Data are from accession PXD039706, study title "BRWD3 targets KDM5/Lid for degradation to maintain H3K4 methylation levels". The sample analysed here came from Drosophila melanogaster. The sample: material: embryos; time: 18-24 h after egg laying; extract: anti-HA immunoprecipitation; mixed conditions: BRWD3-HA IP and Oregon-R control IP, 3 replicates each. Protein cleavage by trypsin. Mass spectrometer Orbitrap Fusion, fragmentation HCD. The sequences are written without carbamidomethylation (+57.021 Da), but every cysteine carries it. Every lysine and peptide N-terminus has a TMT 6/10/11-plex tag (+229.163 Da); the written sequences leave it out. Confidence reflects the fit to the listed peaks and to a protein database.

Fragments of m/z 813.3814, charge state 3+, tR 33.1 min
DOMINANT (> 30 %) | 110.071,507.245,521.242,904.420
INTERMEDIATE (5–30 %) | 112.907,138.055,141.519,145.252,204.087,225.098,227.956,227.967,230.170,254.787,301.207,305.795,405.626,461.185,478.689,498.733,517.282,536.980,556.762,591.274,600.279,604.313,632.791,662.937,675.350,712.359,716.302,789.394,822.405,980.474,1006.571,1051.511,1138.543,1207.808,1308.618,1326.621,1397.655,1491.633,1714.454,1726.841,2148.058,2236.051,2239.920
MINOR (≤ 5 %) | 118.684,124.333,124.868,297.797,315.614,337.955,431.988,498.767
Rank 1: ASESANDHASTSAGTSKDED
ID confidence: confident
Not ruled out: none found
Modifications: only the fixed ones | Molecular formula: C91[13C]8H158N26[15N]2O43 | Bonds covered: 13 of 19 | From protein: Coronin (coro, A0A0B4KEJ7) | Position in protein: 516-535 | Species: Drosophila melanogaster | Neutral mass: 2437.122 Da
Annotation:
110.071 Imm-H
230.170 cleaved tag
301.207 b_1
517.282 b_3
521.242 b_8^2
556.762 b_9^2
591.274 b_10-18^2
600.279 b_10^2
604.313 b_4
675.350 b_5
789.394 b_6
822.405 y_5
904.420 b_7
980.474 y_7
1051.511 y_8
1138.543 y_9
1308.618 y_11-18
1326.621 y_11
1397.655 y_12